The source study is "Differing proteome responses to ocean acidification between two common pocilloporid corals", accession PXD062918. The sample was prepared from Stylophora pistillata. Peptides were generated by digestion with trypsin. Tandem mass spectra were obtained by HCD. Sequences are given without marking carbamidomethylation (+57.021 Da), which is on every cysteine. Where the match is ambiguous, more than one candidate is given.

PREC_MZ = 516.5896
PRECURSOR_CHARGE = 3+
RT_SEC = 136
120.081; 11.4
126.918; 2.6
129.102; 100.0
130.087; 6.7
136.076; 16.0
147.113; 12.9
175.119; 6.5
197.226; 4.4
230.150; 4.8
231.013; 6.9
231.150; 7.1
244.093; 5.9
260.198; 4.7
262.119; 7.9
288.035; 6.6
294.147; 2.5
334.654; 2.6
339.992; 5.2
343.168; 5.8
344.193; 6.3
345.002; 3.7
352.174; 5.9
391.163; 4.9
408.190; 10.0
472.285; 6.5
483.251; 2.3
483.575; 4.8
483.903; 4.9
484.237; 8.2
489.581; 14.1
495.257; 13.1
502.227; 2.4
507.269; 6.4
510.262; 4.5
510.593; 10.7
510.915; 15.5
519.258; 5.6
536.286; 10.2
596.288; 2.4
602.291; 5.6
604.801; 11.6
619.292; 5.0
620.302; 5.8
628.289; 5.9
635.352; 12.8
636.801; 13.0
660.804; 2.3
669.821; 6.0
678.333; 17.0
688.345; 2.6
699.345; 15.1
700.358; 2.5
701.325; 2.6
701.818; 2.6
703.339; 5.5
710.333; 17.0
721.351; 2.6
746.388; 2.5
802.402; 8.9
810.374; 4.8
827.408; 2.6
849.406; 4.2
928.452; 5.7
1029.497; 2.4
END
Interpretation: KFNETTQYKNM(+15.99)K
ID confidence: firm
PTMs: oxidation on M11; Chemical formula: C67H106N18O22S; Monoisotopic mass: 1546.7450 Da; Precursor mass error: +1.3 ppm; Protein match: Leucine zipper transcription factor-like protein 1 (LZTFL1, A0A2B4SGL7); Position in protein: 268-279; Taxon: Stylophora pistillata; Precursor neutral mass: 1546.747 Da; Order not shown by the fragments: N3-E4
Peak assignments: imm. F (120.08) | y1-H2O (129.10) | y1-NH3 (130.09) | imm. Y (136.08) | y1 (147.11) | y2-CH4SO (230.15) | internal-NE (244.09) | internal-FN (262.12) | y2 (294.15) | y3-CH4SO (344.19) | b6-H2O^2+ (352.17) | y3-NH3 (391.16) | y3 (408.19) | y4-CH4SO (472.29) | p-CH4SO^3+ (495.26) | b4-NH3 (502.23) | p-NH3^3+ (510.92) | b4 (519.26) | y4 (536.29) | b5-H2O (602.29) | y10-CH4SO^2+ (604.80) | b10-NH3^2+ (619.29) | b5 (620.30) | y10-NH3^2+ (628.29) | y5-CH4SO (635.35) | y10^2+ (636.80) | y11-CH4SO^2+ (678.33) | y5 (699.35) | b11^2+ (701.33) | y11-NH3^2+ (701.82) | b6-H2O (703.34) | y11^2+ (710.33) | b6 (721.35) | y6-NH3 (810.37) | y6 (827.41) | b7 (849.41) | y7 (928.45) | y8 (1029.50)